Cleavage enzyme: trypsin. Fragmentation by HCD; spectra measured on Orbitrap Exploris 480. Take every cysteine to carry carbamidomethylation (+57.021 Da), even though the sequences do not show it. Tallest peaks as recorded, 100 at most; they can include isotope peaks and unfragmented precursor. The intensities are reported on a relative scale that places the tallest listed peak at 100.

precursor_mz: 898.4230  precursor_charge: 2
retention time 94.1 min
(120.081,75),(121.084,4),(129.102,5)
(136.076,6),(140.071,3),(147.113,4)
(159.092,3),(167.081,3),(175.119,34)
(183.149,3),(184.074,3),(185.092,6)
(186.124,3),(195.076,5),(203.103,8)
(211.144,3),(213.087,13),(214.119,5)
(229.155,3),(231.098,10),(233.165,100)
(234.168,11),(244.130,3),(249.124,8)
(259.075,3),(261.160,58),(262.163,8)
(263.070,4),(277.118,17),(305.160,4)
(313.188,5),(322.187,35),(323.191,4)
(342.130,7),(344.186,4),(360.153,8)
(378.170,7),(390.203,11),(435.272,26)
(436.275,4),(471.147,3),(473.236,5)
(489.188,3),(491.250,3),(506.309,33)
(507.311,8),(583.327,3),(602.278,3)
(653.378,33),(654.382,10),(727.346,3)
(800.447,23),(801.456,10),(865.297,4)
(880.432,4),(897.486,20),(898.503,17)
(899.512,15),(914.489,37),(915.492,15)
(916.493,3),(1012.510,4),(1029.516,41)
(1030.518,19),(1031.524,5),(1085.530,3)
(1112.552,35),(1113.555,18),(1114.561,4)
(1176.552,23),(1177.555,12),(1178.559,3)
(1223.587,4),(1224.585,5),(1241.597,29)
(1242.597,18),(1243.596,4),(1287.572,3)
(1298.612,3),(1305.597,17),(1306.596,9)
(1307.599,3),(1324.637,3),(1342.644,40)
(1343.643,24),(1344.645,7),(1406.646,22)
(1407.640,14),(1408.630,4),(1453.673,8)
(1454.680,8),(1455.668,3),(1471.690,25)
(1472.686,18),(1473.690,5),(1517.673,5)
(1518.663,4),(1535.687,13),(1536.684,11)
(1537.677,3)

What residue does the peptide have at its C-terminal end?
That is arginine (R).

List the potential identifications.
- LFETEM(+15.99)DNFFALFR (99%)

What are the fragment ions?
Imm-F = 120.081, Imm-F+i = 121.084, y1 = 175.119, int ET-CO = 203.103, int ET-H2O = 213.087, int ET = 231.098, a2 = 233.165, a2+i = 234.168, int FE-CO = 249.124, b2 = 261.160, b2+i = 262.163, int M(+15.99)D = 263.070, int FE = 277.118, y2-NH3 = 305.160, y2 = 322.187, y2+i = 323.191, b3 = 390.203, y3 = 435.272, y3+i = 436.275, b4-H2O = 473.236, b4 = 491.250, y4 = 506.309, y4+i = 507.311, b5-H2O = 602.278, y5 = 653.378, y5+i = 654.382, y6 = 800.447, y6+i = 801.456, y7 = 914.489, y7+i = 915.492, y7+2i = 916.493, y8 = 1029.516, y8+i = 1030.518, y8+2i = 1031.524, y9-CH4SO = 1112.552, y9-CH4SO+i = 1113.555, y9-CH4SO+2i = 1114.561, y9 = 1176.552, y9+i = 1177.555, y9+2i = 1178.559, y10-CH4SO = 1241.597, y10-CH4SO+i = 1242.597, y10-CH4SO+2i = 1243.596, y10 = 1305.597, y10+i = 1306.596, y10+2i = 1307.599, y11-CH4SO = 1342.644, y11-CH4SO+i = 1343.643, y11-CH4SO+2i = 1344.645, y11 = 1406.646, y11+i = 1407.640, y12-CH4SO = 1471.690, y12-CH4SO+i = 1472.686, y12-CH4SO+2i = 1473.690, y12-H2O = 1517.673, y12 = 1535.687, y12+i = 1536.684, y12+2i = 1537.677

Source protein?
UTP--glucose-1-phosphate uridylyltransferase (UGP1, A0ABP0BRR5, Sporothrix eucalyptigena), residues 72 to 85.

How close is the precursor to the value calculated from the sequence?
The calculated value is m/z 898.4216, and the resulting error is +1.5 ppm.

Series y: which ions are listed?
y1, y2, y3, y4, y5, y6, y7, y8, y9, y10, y11 and y12.

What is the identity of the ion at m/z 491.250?
The peak at m/z 491.250 comes from b4, that is, the first 4 residues (LFET), charge 1+.